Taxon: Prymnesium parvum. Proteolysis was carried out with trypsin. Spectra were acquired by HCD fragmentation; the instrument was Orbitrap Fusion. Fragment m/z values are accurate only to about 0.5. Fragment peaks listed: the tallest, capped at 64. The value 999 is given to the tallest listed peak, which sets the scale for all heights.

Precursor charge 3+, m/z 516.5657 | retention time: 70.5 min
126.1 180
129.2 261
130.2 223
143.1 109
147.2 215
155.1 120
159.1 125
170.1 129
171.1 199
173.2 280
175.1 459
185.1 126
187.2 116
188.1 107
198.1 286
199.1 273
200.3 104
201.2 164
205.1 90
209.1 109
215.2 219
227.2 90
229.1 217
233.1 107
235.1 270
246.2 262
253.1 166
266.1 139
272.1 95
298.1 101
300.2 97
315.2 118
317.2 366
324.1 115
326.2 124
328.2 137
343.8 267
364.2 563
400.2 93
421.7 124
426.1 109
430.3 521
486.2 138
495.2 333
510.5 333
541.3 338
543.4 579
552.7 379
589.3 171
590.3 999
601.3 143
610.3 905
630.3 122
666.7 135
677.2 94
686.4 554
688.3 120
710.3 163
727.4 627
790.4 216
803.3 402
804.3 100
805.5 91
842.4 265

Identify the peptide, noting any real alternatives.
QSLDDFDHC[Carbamidomethyl]LAAR (near certain)

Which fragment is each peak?
159.1 -> y3++ | 175.1 -> y1 | 198.1 -> b2-H2O | 229.1 -> y2-NH3 | 246.2 -> y2 | 300.2 -> y3-NH3 | 317.2 -> y3 | 364.2 -> y6++ | 421.7 -> y7++ | 430.3 -> y4 | 495.2 -> y8++ | 510.5 -> precursor-H2O+++ | 552.7 -> y9++ | 590.3 -> y5 | 610.3 -> y10++ | 688.3 -> b6-H2O | 710.3 -> y12++ or y6-NH3 | 727.4 -> y6 | 803.3 -> b7-H2O | 804.3 -> b7-H2O iso1 | 842.4 -> y7